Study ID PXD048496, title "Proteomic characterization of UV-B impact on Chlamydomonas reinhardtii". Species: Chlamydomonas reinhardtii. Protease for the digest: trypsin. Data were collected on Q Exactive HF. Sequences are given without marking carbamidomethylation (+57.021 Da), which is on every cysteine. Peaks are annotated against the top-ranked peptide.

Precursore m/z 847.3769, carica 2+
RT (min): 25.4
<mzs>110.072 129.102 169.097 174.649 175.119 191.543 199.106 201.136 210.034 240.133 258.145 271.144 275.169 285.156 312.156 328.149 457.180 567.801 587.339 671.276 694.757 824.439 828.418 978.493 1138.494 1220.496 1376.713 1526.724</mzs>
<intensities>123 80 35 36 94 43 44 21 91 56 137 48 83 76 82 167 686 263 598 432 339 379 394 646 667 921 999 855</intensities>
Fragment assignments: 275.169 y(2) +QK, 1138.494 y(10), 457.180 b(4), 671.276 b(6) +VD, 1220.496 b(11), 129.102 y(1)-H2O, 258.145 y(2)-NH3, 110.072 imm H
Putative peptide: (+27.99)-GYAHVDFESADQAQK
Assignment confidence: very low
Close rivals: none in contention